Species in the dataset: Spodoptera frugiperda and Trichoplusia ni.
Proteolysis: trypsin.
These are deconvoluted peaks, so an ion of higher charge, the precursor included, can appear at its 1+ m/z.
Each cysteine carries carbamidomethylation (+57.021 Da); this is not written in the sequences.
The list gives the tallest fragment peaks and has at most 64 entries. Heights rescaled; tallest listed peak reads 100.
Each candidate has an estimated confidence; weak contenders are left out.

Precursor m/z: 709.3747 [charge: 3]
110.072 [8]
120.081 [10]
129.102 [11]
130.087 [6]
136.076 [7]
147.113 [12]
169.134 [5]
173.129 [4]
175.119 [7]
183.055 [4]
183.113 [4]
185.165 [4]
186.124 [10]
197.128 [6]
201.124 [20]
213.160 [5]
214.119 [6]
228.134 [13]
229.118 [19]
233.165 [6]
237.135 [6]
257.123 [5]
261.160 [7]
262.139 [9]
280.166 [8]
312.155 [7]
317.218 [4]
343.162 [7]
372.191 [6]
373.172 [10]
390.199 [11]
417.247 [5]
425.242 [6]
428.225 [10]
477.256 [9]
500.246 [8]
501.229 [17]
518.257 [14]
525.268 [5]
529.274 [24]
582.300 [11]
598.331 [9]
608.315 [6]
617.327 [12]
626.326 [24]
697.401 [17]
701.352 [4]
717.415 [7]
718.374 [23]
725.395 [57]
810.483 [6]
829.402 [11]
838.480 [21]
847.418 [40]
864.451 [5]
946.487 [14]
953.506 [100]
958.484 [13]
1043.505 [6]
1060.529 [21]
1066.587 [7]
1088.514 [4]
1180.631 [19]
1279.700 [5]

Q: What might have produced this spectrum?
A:
1. VRGDTPVLDINVETVQQDK: 99%

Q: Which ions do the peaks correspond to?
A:
120.081	b2-NH3++
129.102	y1-H2O
130.087	y1-NH3
147.113	y1
169.134	int PV-CO
173.129	int TV-CO
183.113	int TV-H2O
185.165	int VL-CO
186.124	int NV-CO
197.128	int PV
201.124	int TV
213.160	int VL
214.119	int NV
228.134	int IN
229.118	int LD
257.123	int QQ
262.139	y2
343.162	int DIN
372.191	y3-H2O
373.172	y3-NH3
390.199	y3
425.242	int PVLD
428.225	b4
477.256	b9++
500.246	y4-H2O
501.229	y4-NH3
518.257	y4
529.274	b5
598.331	a6
608.315	b6-H2O
617.327	y5
626.326	b6
697.401	a7
718.374	y6
725.395	b7
810.483	a8
829.402	y7-H2O
838.480	b8
847.418	y7
946.487	y8
953.506	b9
1043.505	y9-NH3
1060.529	y9
1066.587	b10
1180.631	b11
1279.700	b12

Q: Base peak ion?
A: m/z 953.506 is identified as b9, representing the first 9 residues (VRGDTPVLD), charge 1+.

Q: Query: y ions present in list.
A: y1, y2, y3, y4, y5, y6, y7, y8 and y9.

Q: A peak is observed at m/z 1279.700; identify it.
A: m/z 1279.700 is assigned as b12, that is, the first 12 residues (VRGDTPVLDINV), charge 1+.

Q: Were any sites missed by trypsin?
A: Missed cleavage count: 1; located after R2.